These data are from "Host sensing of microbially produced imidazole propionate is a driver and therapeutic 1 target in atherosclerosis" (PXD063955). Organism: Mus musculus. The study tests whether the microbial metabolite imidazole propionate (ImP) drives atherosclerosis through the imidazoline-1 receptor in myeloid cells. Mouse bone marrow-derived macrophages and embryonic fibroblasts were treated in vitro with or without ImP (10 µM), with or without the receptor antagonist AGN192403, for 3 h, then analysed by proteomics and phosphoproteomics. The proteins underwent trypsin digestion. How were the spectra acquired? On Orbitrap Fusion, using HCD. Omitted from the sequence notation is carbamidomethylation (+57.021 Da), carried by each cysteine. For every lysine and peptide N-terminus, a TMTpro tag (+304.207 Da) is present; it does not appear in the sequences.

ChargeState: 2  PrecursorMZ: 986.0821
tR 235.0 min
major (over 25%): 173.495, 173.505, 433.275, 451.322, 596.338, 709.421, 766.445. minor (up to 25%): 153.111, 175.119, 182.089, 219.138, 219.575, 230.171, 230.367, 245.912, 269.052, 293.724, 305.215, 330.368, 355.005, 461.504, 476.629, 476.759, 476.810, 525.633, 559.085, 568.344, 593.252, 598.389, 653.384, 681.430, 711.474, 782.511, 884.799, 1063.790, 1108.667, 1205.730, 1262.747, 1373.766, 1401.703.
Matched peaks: 451.32 [y(1)] | 598.39 [y(2)] | 711.47 [y(3)] | 782.51 [y(4)] | 1108.67 [y(8)] | 1205.73 [y(9)] | 1262.75 [y(10)] | 433.28 [b(1)] | 596.34 [b(2)] | 709.42 [b(3)] | 766.45 [b(4)] | 1373.77 [b(11)] | 568.34 [a(2)] | 681.43 [a(3)] | 305.22 [tag ion]
Potential peptides:
- QYIGPPSAAAIFK	0.99
Molecular formula: C81[13C]14H149N17[15N]4O23; Precursor error: +0.5 ppm; Cleavages seen: 9 of 12; Protein: Pachytene checkpoint protein 2 homolog (Trip13, Q3UA06); Residues: 317-329; Order not shown by the fragments: P6-A9